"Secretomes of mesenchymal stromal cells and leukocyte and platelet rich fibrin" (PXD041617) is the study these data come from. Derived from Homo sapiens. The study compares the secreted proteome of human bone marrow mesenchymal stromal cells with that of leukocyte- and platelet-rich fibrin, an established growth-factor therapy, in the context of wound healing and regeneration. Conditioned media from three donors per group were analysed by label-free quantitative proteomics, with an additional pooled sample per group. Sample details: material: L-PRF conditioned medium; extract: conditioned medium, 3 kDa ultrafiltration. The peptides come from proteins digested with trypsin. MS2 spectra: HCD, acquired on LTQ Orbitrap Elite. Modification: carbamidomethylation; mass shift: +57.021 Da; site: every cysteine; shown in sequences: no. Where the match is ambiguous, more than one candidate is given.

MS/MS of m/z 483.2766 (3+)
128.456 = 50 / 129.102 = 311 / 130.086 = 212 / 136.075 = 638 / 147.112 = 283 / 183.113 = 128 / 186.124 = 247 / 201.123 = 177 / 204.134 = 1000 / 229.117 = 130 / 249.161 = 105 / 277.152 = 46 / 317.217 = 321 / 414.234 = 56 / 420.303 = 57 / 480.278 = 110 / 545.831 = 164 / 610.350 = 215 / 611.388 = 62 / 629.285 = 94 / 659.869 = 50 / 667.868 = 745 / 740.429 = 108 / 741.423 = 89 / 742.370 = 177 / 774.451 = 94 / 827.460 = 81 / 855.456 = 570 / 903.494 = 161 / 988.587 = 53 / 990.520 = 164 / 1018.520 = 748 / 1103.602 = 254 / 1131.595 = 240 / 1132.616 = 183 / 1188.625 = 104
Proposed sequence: IDEIRDLLYIGK
Probability: 99%
Modifications: none | Formula: C66H110N16O20 | Calculated mass: 1446.8082 Da | Bond coverage: 9 of 11 | Source protein: Complement factor B (CFB, P00751) | Protein positions: 402-413 | Measured neutral mass: 1446.808 Da | Order not fixed by the main ion series: I4-D6
Explained peaks:
y1-H2O 129.102
y1-NH3 130.086
Y immonium 136.075
y1 147.112
y2-H2O 186.124
a2 201.123
y2 204.134
b2 229.117
int LY 277.152
y3 317.217
y4 480.278
y9 2+ 545.831
y10 2+ 610.350
y11 2+ 667.868
b6 742.370
a7 827.460
b7 855.456
a9 1103.602
b9 1131.595